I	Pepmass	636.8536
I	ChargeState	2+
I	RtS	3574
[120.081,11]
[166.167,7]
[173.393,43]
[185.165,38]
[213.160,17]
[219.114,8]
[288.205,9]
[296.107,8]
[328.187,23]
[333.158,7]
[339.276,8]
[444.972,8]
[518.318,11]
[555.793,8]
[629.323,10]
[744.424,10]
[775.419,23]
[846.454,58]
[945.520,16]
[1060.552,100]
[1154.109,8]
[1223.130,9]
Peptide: LVDVAQEMIVR
Chance of being right: 99%
Competing matches: -
Modifications: none; Formula: C55H97N15O17S; Precursor mass error: +1.5 ppm; Cleavages seen: 5 of 10; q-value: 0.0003; From protein: DNA-directed RNA polymerase subunit beta' (rpoC, A0A0D8FX28); Position in protein: 873-883; Species: Ferrimicrobium acidiphilum; Neutral mass: 1271.693 Da
Annotated peaks:
- y9, 1060.552
- y7, 846.454
- a2, 185.165
- b3, 328.187
- y6, 775.419
- b2, 213.160
- y8, 945.520
- y4, 518.318

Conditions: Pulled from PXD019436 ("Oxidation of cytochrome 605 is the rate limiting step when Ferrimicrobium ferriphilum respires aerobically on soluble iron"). The biological material was derived from Ferrimicrobium acidiphilum DSM 19497. Sample conditions: run type: fraction series; strain: DSM 19497; material: cells; fraction: basic reverse phase fraction 01. Protein cleavage by trypsin. Instrument: Orbitrap Fusion; fragmentation: HCD.